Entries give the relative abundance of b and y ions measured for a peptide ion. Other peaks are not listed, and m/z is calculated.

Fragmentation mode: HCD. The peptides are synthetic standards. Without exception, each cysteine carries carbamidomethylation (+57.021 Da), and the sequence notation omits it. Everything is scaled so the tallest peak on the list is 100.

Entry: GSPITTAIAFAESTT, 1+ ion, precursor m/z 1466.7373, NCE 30
{242.114, 10%} (b3)
{355.198, 36%} (b4)
{456.245, 27%} (b5)
{557.293, 24%} (b6)
{628.330, 100%} (b7)
{741.414, 77%} (b8)
{812.451, 74%} (b9)
{959.520, 39%} (b10)
{1030.557, 23%} (b11)
{1159.599, 13%} (b12)

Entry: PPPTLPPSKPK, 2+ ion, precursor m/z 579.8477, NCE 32
{147.113, 13%} (y1)
{195.113, 11%} (b2)
{244.166, 37%} (y2)
{327.203, 3%} (y6^2+)
{372.261, 2%} (y3)
{383.745, 1%} (y7^2+)
{393.213, 2%} (b4)
{458.269, 2%} (b9^2+)
{482.795, 19%} (y9^2+)
{506.297, 10%} (b5)
{531.321, 100%} (y10^2+)
{556.345, 4%} (y5)
{653.398, 43%} (y6)
{766.482, 6%} (y7)
{787.435, 1%} (b8)
{867.530, 5%} (y8)
{915.530, 8%} (b9)
{964.583, 36%} (y9)
{1061.635, 7%} (y10)

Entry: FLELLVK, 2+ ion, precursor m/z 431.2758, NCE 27
{147.113, 10%} (y1)
{246.181, 12%} (y2)
{261.160, 21%} (b2)
{357.742, 4%} (y6^2+)
{359.265, 6%} (y3)
{390.202, 5%} (b3)
{472.349, 13%} (y4)
{503.286, 2%} (b4)
{601.392, 100%} (y5)
{714.476, 46%} (y6)

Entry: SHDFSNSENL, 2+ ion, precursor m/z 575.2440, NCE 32
{132.102, 40%} (y1)
{225.098, 100%} (b2)
{246.145, 68%} (y2)
{340.125, 99%} (b3)
{344.638, 3%} (b6^2+)
{375.187, 2%} (y3)
{388.154, 23%} (b7^2+)
{452.675, 3%} (b8^2+)
{487.194, 80%} (b4)
{574.226, 51%} (b5)
{688.269, 86%} (b6)
{775.301, 82%} (b7)
{904.343, 64%} (b8)
{1018.386, 29%} (b9)

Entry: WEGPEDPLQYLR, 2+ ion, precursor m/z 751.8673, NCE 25
{175.119, 11%} (y1)
{288.203, 11%} (y2)
{316.129, 52%} (b2)
{373.151, 16%} (b3)
{395.235, 2%} (y6^2+)
{451.266, 23%} (y3)
{452.748, 1%} (y7^2+)
{470.203, 1%} (b4)
{517.269, 1%} (y8^2+)
{565.796, 23%} (y9^2+)
{579.325, 12%} (y4)
{594.306, 100%} (y10^2+)
{599.246, 4%} (b5)
{658.828, 9%} (y11^2+)
{692.409, 4%} (y5)
{714.273, 13%} (b6)
{789.462, 91%} (y6)
{811.326, 1%} (b7)
{904.489, 22%} (y7)
{924.410, 2%} (b8)
{1033.531, 5%} (y8)
{1052.468, 3%} (b9)
{1130.584, 21%} (y9)
{1187.605, 86%} (y10)
{1215.532, 1%} (b10)
{1316.648, 9%} (y11)
{1328.616, 1%} (b11)

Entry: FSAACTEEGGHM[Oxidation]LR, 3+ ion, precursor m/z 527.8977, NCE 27
{175.119, 13%} (y1)
{235.108, 27%} (b2)
{306.145, 10%} (b3)
{343.674, 6%} (y6^2+)
{377.182, 5%} (b4)
{435.238, 5%} (y3)
{523.240, 19%} (y9^2+)
{603.255, 42%} (y10^2+)
{638.774, 55%} (y11^2+)
{674.293, 100%} (y12^2+)
{686.340, 21%} (y6)
{717.809, 87%} (y13^2+)
{815.383, 16%} (y7)
{944.425, 9%} (y8)
{1045.473, 6%} (y9)

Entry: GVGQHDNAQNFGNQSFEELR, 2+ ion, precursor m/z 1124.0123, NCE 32
{157.097, 17%} (b2)
{175.119, 54%} (y1)
{288.203, 66%} (y2)
{417.246, 38%} (y3)
{479.236, 60%} (b5)
{546.288, 28%} (y4)
{594.263, 59%} (b6)
{693.357, 28%} (y5)
{708.306, 32%} (b7)
{734.322, 9%} (b14^2+)
{779.343, 48%} (b8)
{780.389, 53%} (y6)
{907.402, 31%} (b9)
{908.447, 34%} (y7)
{953.427, 55%} (y16^2+)
{1021.445, 23%} (b10)
{1022.490, 31%} (y8)
{1045.967, 21%} (y18^2+)
{1079.512, 100%} (y9)
{1095.502, 5%} (y19^2+)
{1168.513, 25%} (b11)
{1226.580, 68%} (y10)
{1339.577, 10%} (b13)
{1340.623, 85%} (y11)
{1467.636, 8%} (b14)
{1468.682, 55%} (y12)
{1539.719, 43%} (y13)
{1653.762, 47%} (y14)
{1768.789, 41%} (y15)
{1830.779, 7%} (b17)
{1905.847, 13%} (y16)

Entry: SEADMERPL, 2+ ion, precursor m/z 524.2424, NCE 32
{132.102, 5%} (y1)
{217.082, 54%} (b2)
{229.155, 12%} (y2)
{288.119, 5%} (b3)
{385.256, 8%} (y3)
{403.146, 4%} (b4)
{514.298, 19%} (y4)
{645.339, 30%} (y5)
{760.366, 47%} (y6)
{819.330, 3%} (b7)
{831.403, 100%} (y7)

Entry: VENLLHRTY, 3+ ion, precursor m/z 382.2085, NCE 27
{182.081, 4%} (y1)
{229.118, 9%} (b2)
{283.129, 5%} (y2)
{288.648, 15%} (y4^2+)
{343.161, 6%} (b3)
{345.190, 16%} (y5^2+)
{401.732, 13%} (y6^2+)
{439.230, 30%} (y3)
{456.245, 1%} (b4)
{458.754, 30%} (y7^2+)
{523.275, 67%} (y8^2+)
{576.289, 100%} (y4)
{689.373, 73%} (y5)
{802.457, 19%} (y6)
{916.500, 2%} (y7)

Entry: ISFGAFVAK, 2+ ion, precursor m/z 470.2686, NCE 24
{147.113, 2%} (y1)
{201.123, 48%} (b2)
{218.150, 3%} (y2)
{317.218, 2%} (y3)
{348.192, 1%} (b3)
{370.211, 19%} (y7^2+)
{405.213, 1%} (b4)
{413.727, 3%} (y8^2+)
{464.287, 4%} (y4)
{476.250, 1%} (b5)
{535.324, 5%} (y5)
{592.345, 35%} (y6)
{623.319, 1%} (b6)
{722.387, 1%} (b7)
{739.414, 100%} (y7)
{793.424, 1%} (b8)
{826.446, 87%} (y8)

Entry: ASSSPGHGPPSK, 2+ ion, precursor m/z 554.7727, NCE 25
{147.113, 21%} (y1)
{159.076, 20%} (b2)
{333.140, 9%} (b4)
{388.706, 51%} (y8^2+)
{428.250, 26%} (y4)
{432.222, 32%} (y9^2+)
{475.738, 64%} (y10^2+)
{485.272, 34%} (y5)
{519.254, 66%} (y11^2+)
{622.331, 7%} (y6)
{624.274, 23%} (b7)
{681.295, 22%} (b8)
{776.405, 100%} (y8)
{778.348, 9%} (b9)
{863.437, 12%} (y9)
{950.469, 32%} (y10)

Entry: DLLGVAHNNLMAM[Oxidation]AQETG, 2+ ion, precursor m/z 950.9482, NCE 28
{177.087, 14%} (y2)
{229.118, 20%} (b2)
{306.130, 18%} (y3)
{342.202, 13%} (b3)
{399.224, 23%} (b4)
{434.188, 20%} (y4)
{498.292, 10%} (b5)
{505.225, 15%} (y5)
{524.283, 14%} (b10^2+)
{589.803, 17%} (b11^2+)
{625.322, 49%} (b12^2+)
{652.261, 14%} (y6)
{698.839, 52%} (b13^2+)
{706.388, 14%} (b7)
{723.298, 15%} (y7)
{734.358, 26%} (b14^2+)
{798.387, 11%} (b15^2+)
{820.431, 14%} (b8)
{836.893, 5%} (y16^2+)
{862.908, 63%} (b16^2+)
{913.432, 10%} (b17^2+)
{934.474, 24%} (b9)
{1047.558, 78%} (b10)
{1178.599, 100%} (b11)
{1249.636, 64%} (b12)
{1396.671, 31%} (b13)
{1467.708, 21%} (b14)
{1595.767, 6%} (b15)

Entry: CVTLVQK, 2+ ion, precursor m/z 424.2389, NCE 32
{147.113, 21%} (y1)
{260.106, 29%} (b2)
{275.171, 41%} (y2)
{361.154, 17%} (b3)
{374.240, 44%} (y3)
{474.238, 7%} (b4)
{487.324, 20%} (y4)
{573.307, 1%} (b5)
{588.372, 100%} (y5)
{687.440, 15%} (y6)